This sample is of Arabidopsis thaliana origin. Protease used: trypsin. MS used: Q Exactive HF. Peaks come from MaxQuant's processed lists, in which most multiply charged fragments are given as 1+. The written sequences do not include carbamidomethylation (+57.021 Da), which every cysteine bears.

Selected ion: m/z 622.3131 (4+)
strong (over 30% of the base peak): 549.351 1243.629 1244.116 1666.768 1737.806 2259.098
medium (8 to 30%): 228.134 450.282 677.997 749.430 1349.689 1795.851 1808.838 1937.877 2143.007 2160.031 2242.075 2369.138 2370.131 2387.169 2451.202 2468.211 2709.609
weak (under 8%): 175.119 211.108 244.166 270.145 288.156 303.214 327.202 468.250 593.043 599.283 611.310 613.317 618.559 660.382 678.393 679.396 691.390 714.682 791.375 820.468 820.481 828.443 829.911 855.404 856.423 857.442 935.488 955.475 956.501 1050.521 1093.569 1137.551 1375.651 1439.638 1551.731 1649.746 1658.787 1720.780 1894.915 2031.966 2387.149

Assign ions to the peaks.
175.12 is y(1) | 211.11 is b(2)-NH3 | 228.13 is b(2) | 303.21 is y(2) | 327.20 is b(3) | 450.28 is y(3) | 468.25 is y(8)++ | 549.35 is y(4) | 599.28 is y(15)+++ | 611.31 is b(10)++ | 660.38 is y(5)-H2O | 678.00 is y(17)+++ | 678.39 is y(5) | 691.39 is b(6) | 749.43 is y(6) | 820.47 is y(7) | 828.44 is b(7) | 935.49 is y(8) | 1050.52 is y(9) | 1093.57 is b(9) | 1137.55 is y(10) | 1349.69 is b(11) | 1375.65 is y(12)-H2O | 1551.73 is b(13) | 1649.75 is b(14)-NH3 | 1658.79 is y(14) | 1666.77 is b(14) | 1720.78 is b(15)-NH3 | 1737.81 is b(15) | 1795.85 is y(15) | 1808.84 is b(16) | 1894.92 is y(16) | 1937.88 is b(17) | 2031.97 is y(17) | 2143.01 is y(18)-NH3 | 2160.03 is y(18) | 2242.08 is y(19)-NH3 | 2259.10 is y(19) | 2369.14 is y(20)-H2O | 2370.13 is y(20)-NH3 | 2387.17 is y(20)

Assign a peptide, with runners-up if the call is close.
- VQVQHVHHQQQSDDAAEVFKR | firm